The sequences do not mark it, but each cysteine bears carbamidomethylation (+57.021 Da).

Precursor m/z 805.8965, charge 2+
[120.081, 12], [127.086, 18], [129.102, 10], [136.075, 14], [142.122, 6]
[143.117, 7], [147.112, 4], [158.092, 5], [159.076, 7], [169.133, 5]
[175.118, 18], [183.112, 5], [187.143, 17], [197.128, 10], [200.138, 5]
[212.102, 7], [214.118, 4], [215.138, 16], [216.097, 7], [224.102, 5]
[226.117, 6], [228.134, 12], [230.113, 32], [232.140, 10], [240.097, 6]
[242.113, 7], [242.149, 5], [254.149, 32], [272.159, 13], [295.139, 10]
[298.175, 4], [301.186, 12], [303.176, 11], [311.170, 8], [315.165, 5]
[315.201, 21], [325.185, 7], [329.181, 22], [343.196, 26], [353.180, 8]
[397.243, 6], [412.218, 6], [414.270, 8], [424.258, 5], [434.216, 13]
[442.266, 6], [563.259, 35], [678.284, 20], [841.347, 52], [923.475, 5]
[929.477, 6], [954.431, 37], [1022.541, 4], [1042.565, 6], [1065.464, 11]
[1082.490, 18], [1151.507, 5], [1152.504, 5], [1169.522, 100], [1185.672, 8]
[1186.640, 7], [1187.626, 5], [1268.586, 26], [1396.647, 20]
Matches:
  LTGAVSQLYDEMAGR (prob. 0.99)
Modifications: none | Theoretical neutral mass: 1609.7770 Da | Explained intensity: 78% | Bond coverage: 13 of 14 | From protein: 60S ribosomal protein L18a (PTTT1_LOCUS14136, A0A8J9T2G5) | Order not fixed by the main ion series: L1-T2
What each peak is:
Y immonium: 136.075
y1-NH3: 158.092
int(TG): 159.076
y1: 175.118
a2: 187.143
b2-H2O: 197.128
int(TGA-H2O): 212.102
b2: 215.138
int(SQ): 216.097
int(GAV): 228.134
int(TGA): 230.113
y2: 232.140
int(QL): 242.149
b3-H2O: 254.149
b3: 272.159
y3: 303.176
int(SQL-H2O): 311.170
int(VSQ): 315.165
a4: 315.201
b4-H2O: 325.185
int(SQL): 329.181
b4: 343.196
a5: 414.270
b5-H2O: 424.258
y4: 434.216
b5: 442.266
y5: 563.259
y6: 678.284
y7: 841.347
y8: 954.431
y9-NH3: 1065.464
y9: 1082.490
y10-H2O: 1151.507
y10-NH3: 1152.504
y10: 1169.522
y11: 1268.586
y13: 1396.647

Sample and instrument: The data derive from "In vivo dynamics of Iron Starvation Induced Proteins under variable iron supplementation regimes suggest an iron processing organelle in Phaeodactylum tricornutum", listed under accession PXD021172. Taxon: Phaeodactylum tricornutum. The sample: material: cells. The sample was digested using trypsin. The spectra were recorded on Q Exactive Plus.